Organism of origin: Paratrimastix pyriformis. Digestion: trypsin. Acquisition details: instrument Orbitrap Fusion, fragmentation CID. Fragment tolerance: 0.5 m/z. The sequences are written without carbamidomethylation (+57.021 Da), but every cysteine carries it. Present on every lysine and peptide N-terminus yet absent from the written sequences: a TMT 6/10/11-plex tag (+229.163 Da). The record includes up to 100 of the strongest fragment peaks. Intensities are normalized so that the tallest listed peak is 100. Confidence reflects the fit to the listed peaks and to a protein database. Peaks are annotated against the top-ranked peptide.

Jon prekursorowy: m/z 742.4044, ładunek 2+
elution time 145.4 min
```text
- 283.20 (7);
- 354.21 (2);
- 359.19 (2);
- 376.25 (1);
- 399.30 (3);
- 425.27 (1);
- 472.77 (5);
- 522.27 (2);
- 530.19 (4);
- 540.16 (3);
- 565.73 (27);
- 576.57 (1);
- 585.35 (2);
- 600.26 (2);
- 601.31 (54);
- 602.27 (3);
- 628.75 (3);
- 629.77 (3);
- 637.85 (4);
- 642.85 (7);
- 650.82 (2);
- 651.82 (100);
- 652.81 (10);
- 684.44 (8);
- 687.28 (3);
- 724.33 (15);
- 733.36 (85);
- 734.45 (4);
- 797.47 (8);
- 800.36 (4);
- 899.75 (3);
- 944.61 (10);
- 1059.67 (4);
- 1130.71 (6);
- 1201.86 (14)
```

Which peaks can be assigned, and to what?
| m/z | ion |
|---|---|
| 283.20 | y2+ |
| 354.21 | y3+ |
| 425.27 | y4+ |
| 540.16 | y5+ |
| 687.28 | y6+ |
| 800.36 | y7+ |
| 585.35 | b4+ |
| 684.44 | b5+ |
| 797.47 | b6+ |
| 944.61 | b7+ |
| 1059.67 | b8+ |
| 1130.71 | b9+ |
| 1201.86 | b10+ |
| 733.36 | precursor-H2O++ |

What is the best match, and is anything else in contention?
AVNAVLFDAATY (0.99)

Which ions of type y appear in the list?
y2, y3, y4, y5, y6 and y7.

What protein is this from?
40S ribosomal protein S25 (PAPYR_1812, A0ABQ8UUD8), residues 31 to 42.

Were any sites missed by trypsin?
Missed sites: 0.

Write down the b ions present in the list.
b4, b5, b6, b7, b8, b9 and b10.